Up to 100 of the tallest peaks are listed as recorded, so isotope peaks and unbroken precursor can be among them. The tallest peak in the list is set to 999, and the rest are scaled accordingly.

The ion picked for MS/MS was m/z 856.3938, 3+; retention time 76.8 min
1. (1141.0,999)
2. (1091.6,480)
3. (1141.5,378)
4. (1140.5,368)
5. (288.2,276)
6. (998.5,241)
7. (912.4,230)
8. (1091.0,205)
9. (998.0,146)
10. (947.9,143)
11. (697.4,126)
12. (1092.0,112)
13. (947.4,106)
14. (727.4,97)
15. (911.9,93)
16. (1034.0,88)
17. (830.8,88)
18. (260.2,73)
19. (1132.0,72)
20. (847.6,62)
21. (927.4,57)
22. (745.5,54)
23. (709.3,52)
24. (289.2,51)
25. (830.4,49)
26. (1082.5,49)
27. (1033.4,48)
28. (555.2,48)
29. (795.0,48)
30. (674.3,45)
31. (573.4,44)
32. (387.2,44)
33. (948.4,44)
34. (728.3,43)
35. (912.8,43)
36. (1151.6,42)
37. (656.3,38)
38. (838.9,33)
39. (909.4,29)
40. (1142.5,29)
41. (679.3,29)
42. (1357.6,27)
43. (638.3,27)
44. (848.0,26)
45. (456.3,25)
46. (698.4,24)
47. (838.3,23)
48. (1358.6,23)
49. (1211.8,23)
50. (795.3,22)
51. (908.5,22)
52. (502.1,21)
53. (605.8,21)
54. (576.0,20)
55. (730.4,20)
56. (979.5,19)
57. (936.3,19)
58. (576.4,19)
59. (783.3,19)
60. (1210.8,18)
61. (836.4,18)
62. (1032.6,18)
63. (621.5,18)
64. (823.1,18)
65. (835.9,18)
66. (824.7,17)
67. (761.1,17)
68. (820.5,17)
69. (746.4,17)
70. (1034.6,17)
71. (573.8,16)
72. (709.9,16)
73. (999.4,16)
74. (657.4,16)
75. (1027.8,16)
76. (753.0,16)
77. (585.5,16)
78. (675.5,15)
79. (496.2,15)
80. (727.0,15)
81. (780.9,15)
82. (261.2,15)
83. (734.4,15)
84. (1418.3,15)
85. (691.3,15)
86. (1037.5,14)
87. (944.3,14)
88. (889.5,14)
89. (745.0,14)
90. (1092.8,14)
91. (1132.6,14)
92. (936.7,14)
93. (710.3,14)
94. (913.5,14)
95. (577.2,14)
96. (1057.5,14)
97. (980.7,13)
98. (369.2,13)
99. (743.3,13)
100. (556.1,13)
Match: TWVDATAYADC[Carbamidomethyl]TDQQQRPELAK
Assignment confidence: 90%
Elemental formula: C109H167N31O39S | Theoretical neutral mass: 2566.1758 Da | Error: -6.3 ppm | Intensity explained: 39% | Cleavages seen: 8 of 21 | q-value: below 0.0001 | Order not fixed by the main ion series: T1-W2, D10-K22
Matched peaks: [(1141.0, "y20(2+)"), (288.2, "b2"), (1091.0, "y19(2+)"), (998.0, "y17(2+)"), (947.9, "y16(2+)"), (911.9, "y15(2+)"), (830.8, "y14(2+)"), (260.2, "a2"), (745.5, "b7"), (1033.4, "y18(2+)"), (555.2, "b5-H2O"), (795.0, "y13(2+)"), (674.3, "b6"), (573.4, "b5"), (387.2, "b3"), (656.3, "b6-H2O"), (908.5, "b8"), (502.1, "b4"), (746.4, "b7 M+1"), (657.4, "b6-H2O M+1"), (675.5, "b6 M+1"), (556.1, "b5-H2O M+1")]

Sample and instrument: The sample material stems from Prymnesium parvum. Conditions of this sample: strain: 12B1; material: lyophilized cell pellet; extract: tryptic peptides (urea/SDS lysate). The digest was prepared with trypsin. Instrument: Orbitrap Fusion; fragmentation: CID. MS2 resolution: low (0.5 m/z tolerance).